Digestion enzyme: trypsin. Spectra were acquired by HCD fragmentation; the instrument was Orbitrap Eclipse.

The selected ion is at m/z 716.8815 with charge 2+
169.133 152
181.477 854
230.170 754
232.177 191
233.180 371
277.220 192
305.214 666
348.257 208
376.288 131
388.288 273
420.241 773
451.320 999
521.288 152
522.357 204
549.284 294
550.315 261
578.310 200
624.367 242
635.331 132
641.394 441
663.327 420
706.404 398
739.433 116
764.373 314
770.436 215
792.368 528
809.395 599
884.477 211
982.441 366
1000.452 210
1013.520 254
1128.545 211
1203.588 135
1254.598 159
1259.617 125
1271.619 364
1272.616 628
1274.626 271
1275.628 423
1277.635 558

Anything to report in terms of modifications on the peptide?
Yes, specifically a TMTpro tag on the N-terminus, oxidation to kynurenine on W6 and a TMTpro tag on K7.

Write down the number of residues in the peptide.
The peptide has 7 residues.

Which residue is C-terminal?
K (lysine).

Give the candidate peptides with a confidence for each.
[+304.2071]-DEEGGW[+3.9949]K[+304.2071]
Certainty: highly likely, 90%
Close rivals: none in contention

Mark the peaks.
451.320  y1
641.394  y2
884.477  y5
1013.520  y6
420.241  b1
549.284  b2
792.368  b5
982.441  b6
624.367  y2-NH3
521.288  a2
764.373  a5
305.214  cleaved tag